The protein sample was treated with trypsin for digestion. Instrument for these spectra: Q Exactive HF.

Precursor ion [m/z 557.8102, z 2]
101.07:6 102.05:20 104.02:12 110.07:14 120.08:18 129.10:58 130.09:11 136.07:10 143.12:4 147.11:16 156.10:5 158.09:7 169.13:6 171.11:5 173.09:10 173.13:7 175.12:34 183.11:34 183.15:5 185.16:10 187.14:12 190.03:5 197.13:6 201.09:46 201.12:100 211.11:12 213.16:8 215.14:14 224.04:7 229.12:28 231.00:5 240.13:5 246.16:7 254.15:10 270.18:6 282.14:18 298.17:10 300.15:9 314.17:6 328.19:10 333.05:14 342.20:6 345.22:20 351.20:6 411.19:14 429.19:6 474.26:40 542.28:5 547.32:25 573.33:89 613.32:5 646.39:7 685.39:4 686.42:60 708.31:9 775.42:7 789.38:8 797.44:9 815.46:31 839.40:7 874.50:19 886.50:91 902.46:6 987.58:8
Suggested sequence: EVAEIVEVAR, 0.99
Modified residues: none
Calculated mass: 1113.6030 Da
Intensity explained: 63%
Precursor neutral mass: 1113.606 Da
Annotation:
- a2, 201.12
- y8, 886.50
- y5, 573.33
- y6, 686.42
- int(AE), 201.09
- y4, 474.26
- y1, 175.12
- y7, 815.46
- b2, 229.12
- y3, 345.22
- a1, 102.05
- b3-H2O, 282.14
- b4-H2O, 411.19
- b2-H2O, 211.11
- int(AE-CO), 173.09
- y3-NH3, 328.19
- int(IV-CO), 185.16
- b3, 300.15
- int(IV), 213.16
- y2, 246.16
- y1-NH3, 158.09
- b4, 429.19
- int(AEI), 314.17
- int(EIV), 342.20
- int(VA), 171.11
- b5, 542.28
- int(VA-CO), 143.12